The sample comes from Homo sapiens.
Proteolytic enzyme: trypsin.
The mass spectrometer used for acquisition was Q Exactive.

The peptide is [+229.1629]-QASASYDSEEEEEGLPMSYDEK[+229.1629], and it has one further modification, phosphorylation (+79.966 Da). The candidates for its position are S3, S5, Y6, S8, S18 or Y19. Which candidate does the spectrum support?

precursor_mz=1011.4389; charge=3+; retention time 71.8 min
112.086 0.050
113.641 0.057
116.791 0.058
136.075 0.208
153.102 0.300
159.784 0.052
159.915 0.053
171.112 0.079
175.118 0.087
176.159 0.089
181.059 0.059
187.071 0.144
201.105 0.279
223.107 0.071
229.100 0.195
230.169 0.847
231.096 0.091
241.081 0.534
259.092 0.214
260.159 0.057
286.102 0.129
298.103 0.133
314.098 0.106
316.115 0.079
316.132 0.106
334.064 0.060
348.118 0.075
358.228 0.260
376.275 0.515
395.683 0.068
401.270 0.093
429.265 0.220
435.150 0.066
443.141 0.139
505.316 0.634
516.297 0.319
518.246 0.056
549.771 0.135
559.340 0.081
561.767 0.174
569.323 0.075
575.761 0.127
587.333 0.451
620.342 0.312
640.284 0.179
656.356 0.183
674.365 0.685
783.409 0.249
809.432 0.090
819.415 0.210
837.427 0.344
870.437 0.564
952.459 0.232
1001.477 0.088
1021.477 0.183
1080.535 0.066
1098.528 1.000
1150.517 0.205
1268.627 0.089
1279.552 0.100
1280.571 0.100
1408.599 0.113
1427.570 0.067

Placement on S8 fits b6 at 837.427 and b7 at 952.459; placement on Y6 does not. S8, not S5, is consistent with b5 at 674.365, b6 at 837.427 and b7 at 952.459. When tested against b4 at 587.333, b5 at 674.365 and b6 at 837.427, the placement at S8 holds and the placement at S3 does not. The location is S8: [+229.1629]-QASASYDS[+79.9663]EEEEEGLPMSYDEK[+229.1629].

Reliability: firm
Fragment assignments: [(376.28, "y1"), (505.32, "y2"), (620.34, "y3"), (783.41, "y4"), (870.44, "y5"), (1001.48, "y6"), (1098.53, "y7"), (549.77, "y7²⁺"), (1268.63, "y9"), (358.23, "b1"), (429.27, "b2"), (516.30, "b3"), (587.33, "b4"), (674.37, "b5"), (837.43, "b6"), (952.46, "b7"), (569.32, "b4-H2O"), (656.36, "b5-H2O"), (819.42, "b6-H2O"), (1021.48, "b8-H3PO4"), (1150.52, "b9-H3PO4"), (1279.55, "b10-H3PO4"), (1408.60, "b11-H3PO4"), (401.27, "a2"), (559.34, "a4"), (809.43, "a6"), (171.11, "int GL"), (187.07, "int EG"), (201.11, "int PM-CO"), (229.10, "int PM"), (231.10, "int EE-CO"), (241.08, "int EE-H2O"), (259.09, "int EE"), (298.10, "int EEG-H2O"), (316.12, "int EEG"), (316.13, "int PMS"), (136.08, "Y immonium"), (230.17, "tag ion")]